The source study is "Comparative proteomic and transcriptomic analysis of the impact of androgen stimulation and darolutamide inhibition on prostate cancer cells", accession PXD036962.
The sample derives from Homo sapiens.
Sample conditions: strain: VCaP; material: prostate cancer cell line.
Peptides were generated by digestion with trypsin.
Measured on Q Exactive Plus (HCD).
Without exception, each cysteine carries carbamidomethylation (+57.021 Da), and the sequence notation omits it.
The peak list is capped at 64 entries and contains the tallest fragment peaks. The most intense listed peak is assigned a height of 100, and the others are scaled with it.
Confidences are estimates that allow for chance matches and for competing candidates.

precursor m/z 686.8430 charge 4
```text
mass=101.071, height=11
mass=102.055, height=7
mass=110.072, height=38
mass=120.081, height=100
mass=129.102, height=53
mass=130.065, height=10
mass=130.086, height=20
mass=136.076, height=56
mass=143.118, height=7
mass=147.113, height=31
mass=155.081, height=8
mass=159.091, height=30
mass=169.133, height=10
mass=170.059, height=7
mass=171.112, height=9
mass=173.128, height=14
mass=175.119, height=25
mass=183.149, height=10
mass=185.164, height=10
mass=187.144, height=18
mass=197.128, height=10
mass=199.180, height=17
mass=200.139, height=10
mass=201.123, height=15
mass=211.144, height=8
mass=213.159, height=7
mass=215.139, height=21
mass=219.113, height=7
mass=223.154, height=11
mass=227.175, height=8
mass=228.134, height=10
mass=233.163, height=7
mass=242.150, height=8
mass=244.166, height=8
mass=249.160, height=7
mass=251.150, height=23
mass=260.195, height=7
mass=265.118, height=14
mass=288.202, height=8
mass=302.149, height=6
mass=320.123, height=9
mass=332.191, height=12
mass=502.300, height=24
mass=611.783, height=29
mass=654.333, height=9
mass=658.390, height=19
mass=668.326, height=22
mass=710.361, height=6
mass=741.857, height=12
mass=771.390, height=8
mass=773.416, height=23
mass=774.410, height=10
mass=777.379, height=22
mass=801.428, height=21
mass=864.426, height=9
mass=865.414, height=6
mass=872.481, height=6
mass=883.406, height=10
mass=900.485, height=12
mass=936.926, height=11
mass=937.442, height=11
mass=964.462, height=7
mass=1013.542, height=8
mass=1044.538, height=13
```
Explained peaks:
147.113  y1
332.191  y3
502.300  y5
658.390  y7
773.416  y8
872.481  y9
1044.538  y11
251.150  b2
864.426  b8
611.783  b11++
668.326  b12++
741.857  b13++
777.379  b14++
936.926  b17++
129.102  y1-H2O
130.086  y1-NH3
200.139  y2-H2O
201.123  y2-NH3
223.154  a2
143.118  int(GI-CO)
171.112  int(GI)
185.164  int(LV-CO)
213.159  int(LV)
219.113  int(FA)
228.134  int(NL)
320.123  int(FGD)
102.055  immonium E
110.072  immonium H
120.081  immonium F
Possible identities:
1. HLVGGERDPM[Oxidation]NLFAFGDVDGVGINAK (secure)
PTMs: oxidation on M10 | Elemental formula: C120H186N34O38S | Monoisotopic mass: 2743.3388 Da | Precursor mass error: +1.5 ppm | Share of listed intensity explained: 57% | Cleavages seen: 13 of 25 | Protein: NHL repeat-containing protein 2 (NHLRC2, Q8NBF2) | Location: 448-473 | Taxon: Homo sapiens | Order taken from the database: H1-L2, V3-D8, P9-N11, G16-D17, G20-V21, G22-I23, N24-A25